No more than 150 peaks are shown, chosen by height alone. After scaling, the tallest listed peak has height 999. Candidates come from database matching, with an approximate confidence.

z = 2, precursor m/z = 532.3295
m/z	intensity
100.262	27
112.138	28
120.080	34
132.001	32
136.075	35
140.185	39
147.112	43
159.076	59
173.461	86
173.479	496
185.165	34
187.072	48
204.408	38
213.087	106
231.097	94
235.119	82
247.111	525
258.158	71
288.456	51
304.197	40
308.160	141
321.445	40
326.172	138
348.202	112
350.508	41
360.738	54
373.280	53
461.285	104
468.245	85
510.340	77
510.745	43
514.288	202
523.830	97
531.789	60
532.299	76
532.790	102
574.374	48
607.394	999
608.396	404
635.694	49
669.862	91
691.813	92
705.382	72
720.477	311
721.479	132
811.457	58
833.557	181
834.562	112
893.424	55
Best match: ETILPHILK
Confidence: 99%
Modifications: none
Molecular formula: C50H86N12O13
Monoisotopic mass: 1062.6437 Da
Backbone bonds with an ion: 6 of 8
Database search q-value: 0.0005
Protein match: Phosphoglycerate mutase (gpm1, B6JZG9)
Species: Schizosaccharomyces japonicus
Precursor neutral mass: 1062.644 Da
Fragment annotation: {"147.112": "y1", "213.087": "b2-H2O", "231.097": "b2", "235.119": "int(PH)", "304.197": "y5++", "326.172": "b3-H2O", "348.202": "int(LPH)", "360.738": "y6++", "373.280": "y3", "461.285": "int(ILPH)", "510.340": "y4", "607.394": "y5", "608.396": "y5 M+1", "720.477": "y6", "721.479": "y6 M+1", "833.557": "y7", "834.562": "y7 M+1"}

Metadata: Origin (species): Schizosaccharomyces japonicus. Sample details: material: vegetative cells; genotype: Pab2-TurboID fusion; treatment: bait: Pab2-TurboID proximity labeling; extract: streptavidin enrichment of biotinylated proteins. Digestion was done with trypsin. Acquired on Orbitrap Fusion with HCD.